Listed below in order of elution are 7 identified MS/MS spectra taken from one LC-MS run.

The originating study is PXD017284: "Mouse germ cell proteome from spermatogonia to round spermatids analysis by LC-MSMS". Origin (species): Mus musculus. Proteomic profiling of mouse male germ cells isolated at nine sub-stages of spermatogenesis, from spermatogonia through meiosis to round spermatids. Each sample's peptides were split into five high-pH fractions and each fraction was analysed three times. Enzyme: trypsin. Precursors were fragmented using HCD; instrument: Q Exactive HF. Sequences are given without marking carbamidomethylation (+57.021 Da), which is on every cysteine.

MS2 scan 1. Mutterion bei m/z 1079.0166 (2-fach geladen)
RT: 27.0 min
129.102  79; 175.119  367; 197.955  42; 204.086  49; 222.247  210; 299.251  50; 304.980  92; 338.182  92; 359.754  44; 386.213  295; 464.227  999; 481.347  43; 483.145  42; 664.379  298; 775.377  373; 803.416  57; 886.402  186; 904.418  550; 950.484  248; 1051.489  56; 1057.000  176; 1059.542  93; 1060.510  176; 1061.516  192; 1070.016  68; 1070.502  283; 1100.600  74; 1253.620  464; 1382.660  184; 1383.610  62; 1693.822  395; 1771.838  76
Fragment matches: y1 at 175.119, y4 at 464.227, y7 at 775.377, y8 at 904.418, y16 at 1771.838, b4 at 386.213, b12 at 1253.620, b13 at 1382.660, b16 at 1693.822, p-H2O^2+ at 1070.016, p-NH3^2+ at 1070.502
Possible peptides: {"TAGRPGKENINDEPVDMSAR": "fairly high, 90%"}
Modifications: none
Bonds covered: 5 of 19
Observed mass: 2156.019 Da

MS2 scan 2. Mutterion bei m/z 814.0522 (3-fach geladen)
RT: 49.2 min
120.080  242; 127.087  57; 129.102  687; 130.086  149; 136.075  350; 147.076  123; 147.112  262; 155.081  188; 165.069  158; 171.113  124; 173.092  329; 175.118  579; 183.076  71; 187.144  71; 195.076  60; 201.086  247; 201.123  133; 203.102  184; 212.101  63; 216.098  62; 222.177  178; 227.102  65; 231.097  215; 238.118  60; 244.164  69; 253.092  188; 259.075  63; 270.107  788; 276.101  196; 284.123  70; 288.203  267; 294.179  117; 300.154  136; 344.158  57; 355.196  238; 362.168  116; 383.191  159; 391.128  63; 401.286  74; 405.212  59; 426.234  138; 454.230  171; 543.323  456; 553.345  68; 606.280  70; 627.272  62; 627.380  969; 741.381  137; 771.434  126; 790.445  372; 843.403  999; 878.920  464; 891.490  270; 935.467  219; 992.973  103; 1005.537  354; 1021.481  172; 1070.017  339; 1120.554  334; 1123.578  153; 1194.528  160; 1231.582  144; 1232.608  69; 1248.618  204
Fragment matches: y1 at 175.118, y2 at 288.203, y5 at 741.381, y9^2+ at 606.280, y13^2+ at 843.403, y14^2+ at 878.920, y15^2+ at 935.467, y16^2+ at 992.973, y17^2+ at 1021.481, y18^2+ at 1070.017, y19^2+ at 1120.554, b2 at 201.086, y9-NH3 at 1194.528, b2-H2O at 183.076, b3-H2O at 284.123, a2 at 173.092, int PGD at 270.107, int DIA at 300.154, int PYT-H2O at 344.158, int PYT at 362.168, int PGDI at 383.191, int PGDIA at 454.230, int PEEDR at 627.272, imm Y at 136.075
Possible peptides: {"EATPGDIAPYTIPEEDRHCIR": "high, 99%"}
Modifications: only the fixed ones
Bonds covered: 11 of 20
Observed mass: 2439.135 Da

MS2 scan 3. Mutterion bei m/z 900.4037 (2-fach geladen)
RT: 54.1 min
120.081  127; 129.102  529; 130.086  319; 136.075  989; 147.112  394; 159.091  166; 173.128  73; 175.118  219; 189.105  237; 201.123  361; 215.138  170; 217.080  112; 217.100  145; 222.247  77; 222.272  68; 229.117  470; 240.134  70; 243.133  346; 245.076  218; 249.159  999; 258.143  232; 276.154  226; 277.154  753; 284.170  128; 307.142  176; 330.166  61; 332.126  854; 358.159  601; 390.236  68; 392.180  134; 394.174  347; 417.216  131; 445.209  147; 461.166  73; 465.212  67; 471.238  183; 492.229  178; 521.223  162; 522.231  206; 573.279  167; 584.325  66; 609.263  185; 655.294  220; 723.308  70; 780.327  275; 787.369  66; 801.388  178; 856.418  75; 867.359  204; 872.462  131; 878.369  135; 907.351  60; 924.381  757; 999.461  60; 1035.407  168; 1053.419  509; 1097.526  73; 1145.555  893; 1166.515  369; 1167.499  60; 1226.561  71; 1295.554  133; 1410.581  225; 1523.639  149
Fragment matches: y1 at 147.112, y2 at 307.142, y3 at 394.174, y4 at 465.212, y5 at 522.231, y6 at 609.263, y7 at 723.308, y8 at 780.327, y9 at 867.359, y10 at 924.381, y11 at 1053.419, y12 at 1166.515, y13 at 1295.554, y14 at 1410.581, y15 at 1523.639, b2 at 277.154, b3 at 390.236, y1-H2O at 129.102, y1-NH3 at 130.086, y10-NH3 at 907.351, y11-H2O at 1035.407, a2 at 249.159, int LD-CO at 201.123, int EL-CO at 215.138, int DE-CO at 217.080, int LD at 229.117, int EL at 243.133, int DE at 245.076, int LDE at 358.159, int YLD at 392.180, int YLDE at 521.223, imm Y at 136.075
Possible peptides: {"LYLDELEGSGNSGASCK": "high, 99%"}
Modifications: only the fixed ones
Bonds covered: 15 of 16
Observed mass: 1798.793 Da

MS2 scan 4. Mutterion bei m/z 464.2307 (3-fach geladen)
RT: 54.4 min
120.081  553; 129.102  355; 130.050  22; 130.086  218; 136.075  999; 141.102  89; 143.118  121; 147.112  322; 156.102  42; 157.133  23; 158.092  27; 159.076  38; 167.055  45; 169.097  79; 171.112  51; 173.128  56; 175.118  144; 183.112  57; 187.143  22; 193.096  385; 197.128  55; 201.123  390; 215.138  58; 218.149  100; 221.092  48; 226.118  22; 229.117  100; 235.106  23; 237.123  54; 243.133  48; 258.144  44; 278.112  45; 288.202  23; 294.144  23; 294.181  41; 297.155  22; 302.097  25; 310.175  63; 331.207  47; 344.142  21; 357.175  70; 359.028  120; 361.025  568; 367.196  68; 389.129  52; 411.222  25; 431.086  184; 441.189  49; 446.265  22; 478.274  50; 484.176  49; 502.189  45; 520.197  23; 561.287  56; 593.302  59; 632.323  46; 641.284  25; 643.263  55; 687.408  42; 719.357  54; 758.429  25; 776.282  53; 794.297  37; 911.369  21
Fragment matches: y1 at 147.112, y2 at 218.149, y5 at 561.287, y6 at 632.323, y7 at 719.357, b2 at 229.117, b3 at 357.175, y1-H2O at 129.102, y1-NH3 at 130.086, a2 at 201.123, int QPA at 297.155, int ADD at 302.097, int DDI at 344.142, int SADD at 389.129, imm F at 120.081
Possible peptides: {"DIQPAFSADDIAK": "high, 99%"}
Modifications: none
Bonds covered: 7 of 12
Observed mass: 1389.670 Da

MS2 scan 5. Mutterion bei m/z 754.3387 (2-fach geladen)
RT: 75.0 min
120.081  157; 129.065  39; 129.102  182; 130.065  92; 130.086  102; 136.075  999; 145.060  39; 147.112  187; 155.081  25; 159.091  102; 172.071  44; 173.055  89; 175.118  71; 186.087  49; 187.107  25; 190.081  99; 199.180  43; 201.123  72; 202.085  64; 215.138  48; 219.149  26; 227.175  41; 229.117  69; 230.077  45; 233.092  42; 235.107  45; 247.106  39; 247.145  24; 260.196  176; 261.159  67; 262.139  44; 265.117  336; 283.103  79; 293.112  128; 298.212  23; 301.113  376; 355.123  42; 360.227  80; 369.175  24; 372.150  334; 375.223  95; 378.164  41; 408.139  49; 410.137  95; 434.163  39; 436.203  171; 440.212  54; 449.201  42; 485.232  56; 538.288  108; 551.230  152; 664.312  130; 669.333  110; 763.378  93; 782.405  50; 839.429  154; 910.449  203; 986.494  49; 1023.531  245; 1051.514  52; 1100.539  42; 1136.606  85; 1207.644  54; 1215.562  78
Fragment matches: y1 at 147.112, y2 at 260.196, y3 at 375.223, y4 at 538.288, y5 at 669.333, y6 at 782.405, y7 at 839.429, y8 at 986.494, y9 at 1100.539, y10 at 1215.562, b2 at 293.112, b3 at 408.139, y1-H2O at 129.102, y1-NH3 at 130.086, a2 at 265.117, int DL-CO at 201.123, int DL at 229.117, int DN at 230.077, int MYD at 410.137, int DNFG at 434.163, imm F at 120.081, imm Y at 136.075
Possible peptides: {"YEDNFGLMYDLK": "high, 99%"}
Modifications: none
Bonds covered: 10 of 11
Observed mass: 1506.663 Da

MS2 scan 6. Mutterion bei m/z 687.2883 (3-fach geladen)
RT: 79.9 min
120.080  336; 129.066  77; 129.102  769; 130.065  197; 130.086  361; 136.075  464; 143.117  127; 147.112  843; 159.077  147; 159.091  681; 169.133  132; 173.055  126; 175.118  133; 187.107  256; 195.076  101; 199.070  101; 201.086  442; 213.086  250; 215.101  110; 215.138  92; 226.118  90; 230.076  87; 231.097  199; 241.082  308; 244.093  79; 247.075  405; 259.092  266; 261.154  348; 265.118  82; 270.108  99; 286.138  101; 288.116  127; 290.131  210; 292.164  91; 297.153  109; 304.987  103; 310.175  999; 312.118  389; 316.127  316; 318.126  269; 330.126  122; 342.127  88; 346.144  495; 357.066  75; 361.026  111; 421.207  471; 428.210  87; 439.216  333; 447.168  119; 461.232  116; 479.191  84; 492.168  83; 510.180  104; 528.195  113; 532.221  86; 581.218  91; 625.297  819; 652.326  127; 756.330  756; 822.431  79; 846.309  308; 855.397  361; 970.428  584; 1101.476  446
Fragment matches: y1 at 147.112, y2 at 310.175, y3 at 439.216, y4 at 625.297, y5 at 756.330, y6 at 855.397, y6^2+ at 428.210, y7 at 970.428, y8 at 1101.476, b2 at 259.092, b3 at 330.126, b9 at 846.309, y1-H2O at 129.102, y1-NH3 at 130.086, y2-H2O at 292.164, y3-H2O at 421.207, b2-H2O at 241.082, b3-H2O at 312.118, b5-H2O at 528.195, a2 at 231.097, int AG at 129.066, int SA at 159.077, int GD at 173.055, int DV-CO at 187.107, int EA at 201.086, int DV at 215.101, int GDG at 230.076, int AGD at 244.093, int MD at 247.075, int AES-H2O at 270.108, int DGL at 286.138, int AES at 288.116, int MW-CO at 290.131, int WE at 316.127, int MW at 318.126, int MDV at 346.144, int MWE at 447.168, int WEY at 479.191, int DVMW at 532.221, imm Y at 136.075, imm W at 159.091
Possible peptides: {"EEAESAGDGLMDVMWEYK": "high, 99%"}
Modifications: none
Bonds covered: 11 of 17
Observed mass: 2058.843 Da

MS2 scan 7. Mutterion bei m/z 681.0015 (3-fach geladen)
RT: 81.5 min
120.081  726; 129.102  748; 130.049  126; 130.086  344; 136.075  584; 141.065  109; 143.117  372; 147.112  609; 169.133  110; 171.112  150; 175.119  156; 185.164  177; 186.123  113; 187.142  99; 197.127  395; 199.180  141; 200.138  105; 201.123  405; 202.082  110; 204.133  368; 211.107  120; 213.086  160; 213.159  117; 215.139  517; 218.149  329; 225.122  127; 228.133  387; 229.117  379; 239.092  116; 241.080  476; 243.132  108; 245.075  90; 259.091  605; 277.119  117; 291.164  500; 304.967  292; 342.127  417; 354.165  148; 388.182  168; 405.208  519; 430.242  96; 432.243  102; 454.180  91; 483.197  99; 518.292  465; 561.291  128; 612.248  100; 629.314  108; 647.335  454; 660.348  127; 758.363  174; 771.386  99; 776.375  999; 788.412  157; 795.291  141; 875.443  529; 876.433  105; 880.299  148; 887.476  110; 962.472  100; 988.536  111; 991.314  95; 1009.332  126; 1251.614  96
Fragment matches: y1 at 147.112, y2 at 218.149, y4 at 432.243, y5 at 561.291, y6 at 660.348, y7 at 788.412, y8 at 887.476, b2 at 243.132, y1-H2O at 129.102, y1-NH3 at 130.086, y2-H2O at 200.138, y2-NH3 at 201.123, y7-NH3 at 771.386, b2-H2O at 225.122, b3-H2O at 354.165, b5-H2O at 612.248, a2 at 215.139, imm F at 120.081, imm Y at 136.075
Possible peptides: {"ELEEEFYTLVQVEDVAK": "high, 99%"}
Modifications: none
Bonds covered: 8 of 16
Observed mass: 2039.983 Da